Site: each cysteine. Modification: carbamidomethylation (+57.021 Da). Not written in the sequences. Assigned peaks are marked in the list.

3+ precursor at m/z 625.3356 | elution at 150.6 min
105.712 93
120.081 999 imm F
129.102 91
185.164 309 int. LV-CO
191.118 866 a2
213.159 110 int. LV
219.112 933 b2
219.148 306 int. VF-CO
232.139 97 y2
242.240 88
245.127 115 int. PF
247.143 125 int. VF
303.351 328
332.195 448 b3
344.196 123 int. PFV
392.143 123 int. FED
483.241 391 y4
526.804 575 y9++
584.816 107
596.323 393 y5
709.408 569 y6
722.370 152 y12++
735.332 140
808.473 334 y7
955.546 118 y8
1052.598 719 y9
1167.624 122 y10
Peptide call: AFLVFEDPFVILHNGR (confidence 0.99)
Elemental formula: C90H132N22O22; Calculated monoisotopic mass: 1872.9887 Da; Precursor mass error: -2.0 ppm; Intensity explained: 90%; Bonds covered: 11 of 15; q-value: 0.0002; Source protein: Selenocysteine-specific elongation factor (selB, B9L5T0); Residues: 320-335; Residues the ladder does not order: A1-F2, F5-E6, H13-N14, G15-R16

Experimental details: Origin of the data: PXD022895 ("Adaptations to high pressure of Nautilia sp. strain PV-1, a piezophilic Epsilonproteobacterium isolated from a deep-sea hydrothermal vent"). The sample under study is from Nautilia sp. PV-1. Experimental condition: strain: PV-1; material: cells; genome: NZ_CP026530. Cleaved with trypsin. The peptides were measured on Q Exactive HF.